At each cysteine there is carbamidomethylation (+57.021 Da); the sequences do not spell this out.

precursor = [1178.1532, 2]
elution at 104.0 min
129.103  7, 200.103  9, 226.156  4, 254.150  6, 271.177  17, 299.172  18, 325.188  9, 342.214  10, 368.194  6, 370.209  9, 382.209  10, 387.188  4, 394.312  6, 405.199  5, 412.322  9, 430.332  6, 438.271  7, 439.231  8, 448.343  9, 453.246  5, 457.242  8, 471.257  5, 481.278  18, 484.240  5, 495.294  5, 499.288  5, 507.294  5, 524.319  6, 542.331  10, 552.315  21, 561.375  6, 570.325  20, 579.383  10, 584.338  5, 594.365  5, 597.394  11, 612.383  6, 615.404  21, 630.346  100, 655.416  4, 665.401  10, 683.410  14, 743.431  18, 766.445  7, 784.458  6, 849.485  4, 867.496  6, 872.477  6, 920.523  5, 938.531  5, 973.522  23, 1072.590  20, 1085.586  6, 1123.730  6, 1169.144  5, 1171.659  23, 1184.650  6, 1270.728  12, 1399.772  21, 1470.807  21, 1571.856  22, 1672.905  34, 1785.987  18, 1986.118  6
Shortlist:
1. AAGVASLLTTAEVVVTEIPKEEK [0.99]
PTMs: none | Theoretical neutral mass: 2354.2945 Da | Mass error: -1.1 ppm | Protein's organism: Homo sapiens | Precursor neutral mass: 2354.292 Da | Order not shown by the fragments: A1-G3, P19-K20, E21-K23
Fragment ions: 405.199 (y3), 630.346 (y5), 743.431 (y6), 872.477 (y7), 973.522 (y8), 1072.590 (y9), 1171.659 (y10), 1270.728 (y11), 1399.772 (y12), 1470.807 (y13), 1571.856 (y14), 1672.905 (y15), 1785.987 (y16), 1986.118 (y18), 200.103 (b3), 299.172 (b4), 370.209 (b5), 457.242 (b6), 570.325 (b7), 683.410 (b8), 784.458 (b9), 1085.586 (b12), 1184.650 (b13), 129.103 (y1-H2O), 387.188 (y3-H2O), 439.231 (b6-H2O), 552.315 (b7-H2O), 665.401 (b8-H2O), 766.445 (b9-H2O), 867.496 (b10-H2O), 938.531 (b11-H2O), 271.177 (a4), 342.214 (a5), 542.331 (a7), 655.416 (a8), 1169.144 (precursor-H2O²⁺), 226.156 (int. PK), 484.240 (int. PKEE)

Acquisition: Species of origin: Homo sapiens. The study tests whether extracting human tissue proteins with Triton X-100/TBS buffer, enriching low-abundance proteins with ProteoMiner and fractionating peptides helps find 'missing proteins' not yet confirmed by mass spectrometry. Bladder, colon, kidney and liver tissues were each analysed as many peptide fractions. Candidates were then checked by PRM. Conditions of this sample: material: kidney tissue; method: LC-MS/MS, Q Exactive HF. The peptide ions were fragmented by HCD.